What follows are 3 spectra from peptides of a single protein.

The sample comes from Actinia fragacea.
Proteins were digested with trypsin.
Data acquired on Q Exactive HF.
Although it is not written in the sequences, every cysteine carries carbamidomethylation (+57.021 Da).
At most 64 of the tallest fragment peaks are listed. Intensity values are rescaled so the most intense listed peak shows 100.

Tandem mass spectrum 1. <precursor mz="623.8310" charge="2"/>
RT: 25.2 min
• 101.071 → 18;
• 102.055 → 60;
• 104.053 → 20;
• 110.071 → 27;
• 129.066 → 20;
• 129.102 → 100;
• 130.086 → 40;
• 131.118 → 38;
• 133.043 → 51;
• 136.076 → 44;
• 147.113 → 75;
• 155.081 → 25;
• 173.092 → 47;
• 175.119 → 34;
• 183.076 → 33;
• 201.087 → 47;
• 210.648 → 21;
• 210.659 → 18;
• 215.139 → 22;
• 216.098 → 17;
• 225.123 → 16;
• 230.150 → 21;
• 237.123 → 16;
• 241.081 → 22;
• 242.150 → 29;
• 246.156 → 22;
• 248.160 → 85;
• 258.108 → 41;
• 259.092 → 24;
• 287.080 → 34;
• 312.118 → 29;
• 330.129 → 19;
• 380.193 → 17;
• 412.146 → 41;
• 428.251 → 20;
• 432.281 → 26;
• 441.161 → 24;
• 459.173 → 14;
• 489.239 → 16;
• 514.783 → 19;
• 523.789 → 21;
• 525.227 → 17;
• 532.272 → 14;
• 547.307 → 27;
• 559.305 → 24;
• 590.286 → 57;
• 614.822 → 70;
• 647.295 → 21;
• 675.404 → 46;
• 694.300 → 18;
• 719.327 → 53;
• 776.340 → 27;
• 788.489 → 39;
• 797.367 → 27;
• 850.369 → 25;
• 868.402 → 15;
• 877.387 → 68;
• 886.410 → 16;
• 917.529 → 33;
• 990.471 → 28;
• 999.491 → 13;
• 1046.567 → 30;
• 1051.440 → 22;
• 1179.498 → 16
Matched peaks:
ion	m/z
y1	147.113
y2	248.160
y4	432.281
y5	547.307
y6	675.404
y7	788.489
y8	917.529
y9	1046.567
y9(2+)	523.789
y10(2+)	559.305
b2	201.087
b3	330.129
b4	459.173
b8	886.410
b9	999.491
y1-H2O	129.102
y1-NH3	130.086
y2-H2O	230.150
y9-H2O(2+)	514.783
b2-H2O	183.076
b3-H2O	312.118
b4-H2O	441.161
b7-H2O	797.367
b8-H2O	868.402
a1	102.055
a2	173.092
prec-H2O(2+)	614.822
internal-IT	215.139
internal-EE-H2O	241.081
internal-EE	259.092
internal-LKDA	428.251
Possible peptides:
* EAEELKDAITK (secure)

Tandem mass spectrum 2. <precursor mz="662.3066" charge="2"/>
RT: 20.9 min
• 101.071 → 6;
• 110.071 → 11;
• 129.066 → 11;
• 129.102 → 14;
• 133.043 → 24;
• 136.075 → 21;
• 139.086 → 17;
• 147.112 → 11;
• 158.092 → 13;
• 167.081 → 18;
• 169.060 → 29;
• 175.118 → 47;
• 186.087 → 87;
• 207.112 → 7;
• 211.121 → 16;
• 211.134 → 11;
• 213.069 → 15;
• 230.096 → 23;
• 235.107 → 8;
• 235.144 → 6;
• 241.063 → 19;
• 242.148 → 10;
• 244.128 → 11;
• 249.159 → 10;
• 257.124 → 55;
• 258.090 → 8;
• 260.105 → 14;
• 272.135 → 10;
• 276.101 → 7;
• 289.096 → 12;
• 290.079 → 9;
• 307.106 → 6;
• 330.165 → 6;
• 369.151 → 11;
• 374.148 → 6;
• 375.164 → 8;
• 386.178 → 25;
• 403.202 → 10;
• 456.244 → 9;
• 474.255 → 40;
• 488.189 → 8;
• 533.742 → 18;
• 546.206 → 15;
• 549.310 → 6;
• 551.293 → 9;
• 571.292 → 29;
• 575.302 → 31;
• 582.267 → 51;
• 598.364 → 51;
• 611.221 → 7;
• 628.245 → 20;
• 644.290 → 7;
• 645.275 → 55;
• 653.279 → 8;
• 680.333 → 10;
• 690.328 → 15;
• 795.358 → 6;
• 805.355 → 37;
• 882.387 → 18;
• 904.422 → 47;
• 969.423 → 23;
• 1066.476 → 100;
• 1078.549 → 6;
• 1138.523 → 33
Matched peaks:
ion	m/z
y1	147.112
y4	474.255
y5	575.302
y6	690.328
y7	805.355
y8	904.422
y10	1138.523
b2	186.087
b3	257.124
y1-H2O	129.102
y4-H2O	456.244
b2-NH3	169.060
a2	158.092
imm. Q	101.071
imm. Y	136.075
Possible peptides:
* GQAYVDDTPTEK (secure)

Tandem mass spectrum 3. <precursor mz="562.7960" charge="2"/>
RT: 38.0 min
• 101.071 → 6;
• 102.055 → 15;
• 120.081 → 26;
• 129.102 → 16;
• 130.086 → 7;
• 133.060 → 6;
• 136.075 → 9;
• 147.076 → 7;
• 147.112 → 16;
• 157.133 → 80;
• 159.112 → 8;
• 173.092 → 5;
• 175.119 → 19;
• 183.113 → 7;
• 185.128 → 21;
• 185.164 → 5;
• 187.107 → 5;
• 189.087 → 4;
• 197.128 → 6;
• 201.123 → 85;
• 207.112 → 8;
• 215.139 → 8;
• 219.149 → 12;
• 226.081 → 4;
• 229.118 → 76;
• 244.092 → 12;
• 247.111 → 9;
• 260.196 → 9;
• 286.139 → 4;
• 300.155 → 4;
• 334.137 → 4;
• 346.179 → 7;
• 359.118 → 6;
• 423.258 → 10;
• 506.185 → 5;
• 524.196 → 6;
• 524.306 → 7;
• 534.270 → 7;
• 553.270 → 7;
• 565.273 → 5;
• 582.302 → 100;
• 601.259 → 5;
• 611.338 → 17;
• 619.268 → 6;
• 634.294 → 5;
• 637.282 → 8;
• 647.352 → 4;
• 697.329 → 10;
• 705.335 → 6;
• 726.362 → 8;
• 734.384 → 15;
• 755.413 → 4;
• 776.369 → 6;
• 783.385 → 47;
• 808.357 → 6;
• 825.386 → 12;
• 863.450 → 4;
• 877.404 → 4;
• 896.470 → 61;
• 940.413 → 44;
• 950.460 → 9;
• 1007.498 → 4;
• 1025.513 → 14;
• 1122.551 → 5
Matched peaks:
ion	m/z
y1	147.112
y2	260.196
y3	423.258
y4	524.306
y5	611.338
y6	726.362
y7	783.385
y8	896.470
y9	1025.513
b2	229.118
y1-H2O	129.102
y1-NH3	130.086
y9-H2O	1007.498
a2	201.123
internal-LGD	286.139
internal-ELG	300.155
imm. E	102.055
imm. Y	136.075
Possible peptides:
* VELGDSTYIK (secure)

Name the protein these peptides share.
Bifunctional glutamate/proline--tRNA ligase (LOC116297965, A0A6P8IBH0, Actinia tenebrosa).

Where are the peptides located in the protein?
VELGDSTYIK (67-76), GQAYVDDTPTEK (327-338), EAEELKDAITK (868-878).

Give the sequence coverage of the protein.
A total of 33 of 1470 residues (2%).